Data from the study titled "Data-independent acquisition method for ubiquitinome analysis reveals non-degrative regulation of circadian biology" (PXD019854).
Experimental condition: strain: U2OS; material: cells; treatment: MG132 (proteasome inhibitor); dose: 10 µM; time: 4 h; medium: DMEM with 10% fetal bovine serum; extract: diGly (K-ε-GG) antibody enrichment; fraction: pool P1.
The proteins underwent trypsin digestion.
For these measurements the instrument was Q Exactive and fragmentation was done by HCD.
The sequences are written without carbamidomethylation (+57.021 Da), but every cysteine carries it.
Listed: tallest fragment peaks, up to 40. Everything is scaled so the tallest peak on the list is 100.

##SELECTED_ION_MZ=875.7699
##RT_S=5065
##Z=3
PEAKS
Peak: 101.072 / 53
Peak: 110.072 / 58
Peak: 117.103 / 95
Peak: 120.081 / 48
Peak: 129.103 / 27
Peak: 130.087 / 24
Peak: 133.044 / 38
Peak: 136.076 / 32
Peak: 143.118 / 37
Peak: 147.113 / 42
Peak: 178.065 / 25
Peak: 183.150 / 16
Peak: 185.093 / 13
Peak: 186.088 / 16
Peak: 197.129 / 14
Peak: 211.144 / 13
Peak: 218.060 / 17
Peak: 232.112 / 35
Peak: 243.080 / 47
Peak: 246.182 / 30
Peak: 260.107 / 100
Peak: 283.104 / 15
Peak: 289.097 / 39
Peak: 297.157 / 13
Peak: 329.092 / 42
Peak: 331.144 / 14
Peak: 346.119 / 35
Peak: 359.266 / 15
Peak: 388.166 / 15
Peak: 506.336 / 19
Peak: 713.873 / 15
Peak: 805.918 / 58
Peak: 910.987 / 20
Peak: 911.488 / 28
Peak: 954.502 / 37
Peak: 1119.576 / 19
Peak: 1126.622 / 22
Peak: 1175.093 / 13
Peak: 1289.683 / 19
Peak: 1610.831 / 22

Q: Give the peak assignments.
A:
101.07 → Q immonium
110.07 → H immonium
120.08 → F immonium
129.10 → y1-H2O
130.09 → y1-NH3
133.04 → C(cam) immonium
136.08 → Y immonium
147.11 → y1
183.15 → int(PL-CO)
185.09 → int(SP)
186.09 → int(QG)
211.14 → int(PL)
218.06 → int(GC)
232.11 → a2
246.18 → y2
260.11 → b2
289.10 → int(CQ)
331.14 → int(GCI)
346.12 → int(CQG)
359.27 → y3
388.17 → b3
506.34 → y4
713.87 → y11++
805.92 → y13++
910.99 → y15++
911.49 → y15++ isotope
954.50 → y16++
1119.58 → y19++
1126.62 → y9
1175.09 → y20-NH3++
1289.68 → y10
1610.83 → y13

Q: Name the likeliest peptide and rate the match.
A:
1. VCQGCISPLPSHYSYELQFLVK (firm)

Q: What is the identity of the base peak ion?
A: m/z 260.107, ion b2, the first 2 residues (VC), charge 1+.